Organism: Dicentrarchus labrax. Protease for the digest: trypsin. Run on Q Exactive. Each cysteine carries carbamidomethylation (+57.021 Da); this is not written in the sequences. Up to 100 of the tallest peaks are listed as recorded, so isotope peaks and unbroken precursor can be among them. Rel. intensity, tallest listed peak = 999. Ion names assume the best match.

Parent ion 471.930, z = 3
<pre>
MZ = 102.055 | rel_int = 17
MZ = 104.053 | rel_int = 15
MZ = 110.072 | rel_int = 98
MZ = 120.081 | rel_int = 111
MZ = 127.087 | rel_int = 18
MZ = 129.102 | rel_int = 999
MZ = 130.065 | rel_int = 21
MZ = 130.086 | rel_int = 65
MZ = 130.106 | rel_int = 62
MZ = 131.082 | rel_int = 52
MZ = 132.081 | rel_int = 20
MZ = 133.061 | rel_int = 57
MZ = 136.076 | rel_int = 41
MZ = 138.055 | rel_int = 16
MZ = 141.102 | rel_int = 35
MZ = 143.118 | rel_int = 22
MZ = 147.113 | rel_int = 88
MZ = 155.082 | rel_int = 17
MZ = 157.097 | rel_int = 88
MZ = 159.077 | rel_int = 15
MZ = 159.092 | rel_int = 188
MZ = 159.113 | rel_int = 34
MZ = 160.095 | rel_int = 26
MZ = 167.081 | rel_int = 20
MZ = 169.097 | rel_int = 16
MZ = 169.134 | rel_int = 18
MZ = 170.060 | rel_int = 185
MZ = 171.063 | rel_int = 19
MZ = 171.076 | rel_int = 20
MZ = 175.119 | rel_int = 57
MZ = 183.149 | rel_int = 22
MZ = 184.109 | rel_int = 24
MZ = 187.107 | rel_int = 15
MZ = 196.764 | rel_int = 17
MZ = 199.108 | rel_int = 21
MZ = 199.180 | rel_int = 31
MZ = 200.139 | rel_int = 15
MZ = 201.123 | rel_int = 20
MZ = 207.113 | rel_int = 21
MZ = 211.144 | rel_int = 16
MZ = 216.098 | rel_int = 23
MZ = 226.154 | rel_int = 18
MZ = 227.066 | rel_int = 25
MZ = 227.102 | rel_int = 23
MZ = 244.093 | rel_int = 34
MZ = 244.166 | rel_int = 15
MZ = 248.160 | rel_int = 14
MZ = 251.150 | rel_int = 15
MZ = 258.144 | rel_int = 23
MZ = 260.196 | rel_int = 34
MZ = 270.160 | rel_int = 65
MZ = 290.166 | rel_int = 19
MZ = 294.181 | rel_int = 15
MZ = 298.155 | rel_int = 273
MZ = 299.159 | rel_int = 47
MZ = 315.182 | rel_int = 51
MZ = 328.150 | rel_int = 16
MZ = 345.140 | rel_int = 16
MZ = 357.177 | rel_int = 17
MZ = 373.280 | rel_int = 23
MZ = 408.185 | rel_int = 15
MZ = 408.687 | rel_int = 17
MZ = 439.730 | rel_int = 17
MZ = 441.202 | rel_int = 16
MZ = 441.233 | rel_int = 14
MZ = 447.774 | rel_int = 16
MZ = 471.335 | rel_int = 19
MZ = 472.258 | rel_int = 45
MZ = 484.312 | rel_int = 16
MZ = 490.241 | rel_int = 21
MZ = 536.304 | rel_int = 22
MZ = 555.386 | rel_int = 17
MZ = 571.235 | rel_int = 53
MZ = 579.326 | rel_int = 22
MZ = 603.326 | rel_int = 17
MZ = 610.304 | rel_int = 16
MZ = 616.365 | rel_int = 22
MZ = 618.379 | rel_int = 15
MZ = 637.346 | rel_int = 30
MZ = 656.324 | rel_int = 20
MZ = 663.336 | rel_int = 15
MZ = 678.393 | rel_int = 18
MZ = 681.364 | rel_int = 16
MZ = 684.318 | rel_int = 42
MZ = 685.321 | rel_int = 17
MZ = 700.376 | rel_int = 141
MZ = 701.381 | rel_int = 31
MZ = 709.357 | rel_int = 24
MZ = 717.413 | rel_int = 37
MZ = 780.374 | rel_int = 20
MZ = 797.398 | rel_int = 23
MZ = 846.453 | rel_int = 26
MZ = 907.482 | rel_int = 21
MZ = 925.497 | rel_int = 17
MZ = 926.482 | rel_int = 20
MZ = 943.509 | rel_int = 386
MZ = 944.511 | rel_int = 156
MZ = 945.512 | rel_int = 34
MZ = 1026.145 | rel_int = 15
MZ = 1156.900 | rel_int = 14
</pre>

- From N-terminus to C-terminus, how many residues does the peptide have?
  Residues: 12.

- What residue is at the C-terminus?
  K, that is, lysine.

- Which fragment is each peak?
  147.113 → y1
260.196 → y2
373.280 → y3
616.365 → y5
717.413 → y6
846.453 → y7
943.509 → y8
536.304 → y9(2+)
157.097 → b2
130.086 → y1-NH3
484.312 → y4-H2O
925.497 → y8-H2O
926.482 → y8-NH3
129.102 → a2
315.182 → a3
199.108 → PE-CO internal
216.098 → TN internal
226.154 → KP internal
227.102 → PE internal
244.093 → NE internal
328.150 → PET internal
345.140 → ETN internal
357.177 → NEL internal
571.235 → PETNE internal
684.318 → PETNEL internal
102.055 → imm. E
159.092 → imm. W
130.106 → a2 iso1
160.095 → imm. W iso1
685.321 → PETNEL internal iso1
944.511 → y8 iso1
945.512 → y8 iso2

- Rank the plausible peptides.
  GVWKPETNELLK, near certain

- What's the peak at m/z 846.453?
  m/z 846.453, ion y7, the last 7 residues (ETNELLK), charge 1+.

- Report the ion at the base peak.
  The ion a2 accounts for m/z 129.102: the first 2 residues (GV), charge 1+, minus CO.

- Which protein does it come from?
  Transmembrane protein 38B (tmem38b, A0A8C4GE83), residues 171 to 182.